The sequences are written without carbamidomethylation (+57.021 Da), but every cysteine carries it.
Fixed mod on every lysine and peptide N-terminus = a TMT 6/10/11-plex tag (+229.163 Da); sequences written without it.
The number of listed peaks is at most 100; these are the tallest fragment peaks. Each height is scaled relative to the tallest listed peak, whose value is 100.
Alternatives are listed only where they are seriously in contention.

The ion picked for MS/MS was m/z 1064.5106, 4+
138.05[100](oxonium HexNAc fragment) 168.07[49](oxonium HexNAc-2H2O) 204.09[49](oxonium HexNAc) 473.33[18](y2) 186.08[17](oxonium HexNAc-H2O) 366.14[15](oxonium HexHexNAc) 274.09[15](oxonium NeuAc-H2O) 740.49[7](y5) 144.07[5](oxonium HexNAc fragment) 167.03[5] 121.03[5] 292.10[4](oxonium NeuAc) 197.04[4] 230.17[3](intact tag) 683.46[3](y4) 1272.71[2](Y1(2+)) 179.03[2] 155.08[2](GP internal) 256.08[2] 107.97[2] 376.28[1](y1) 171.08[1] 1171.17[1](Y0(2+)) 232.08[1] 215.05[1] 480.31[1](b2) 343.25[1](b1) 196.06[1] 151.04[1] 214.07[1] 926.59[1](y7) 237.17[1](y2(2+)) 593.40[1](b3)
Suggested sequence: LHINHNN(+1913.68)LTESVGPLPK
Probability correct: 90%
PTMs: an N-glycan of composition HexNAc4Hex5NeuAc1 on N7
Molecular formula: C172[13C]8H294N32[15N]2O82
Calculated monoisotopic mass: 4254.0090 Da
Precursor mass error: +1.0 ppm
Share of listed intensity explained: 92%
From protein: Lumican (LUM, P51884)
Residues: 121-137
Organism: Homo sapiens
Measured neutral mass: 4254.013 Da

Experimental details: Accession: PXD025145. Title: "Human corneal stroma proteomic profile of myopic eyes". Sample: Homo sapiens. Sample conditions: run type: fraction series; material: corneal stroma tissue (surgical lenticule); clinical group: myopia; tmt channels: low myopia (3 pools) and high myopia (3 pools); fraction: fraction 11. Proteolytic enzyme: trypsin. Fragmentation by HCD; spectra measured on Q Exactive.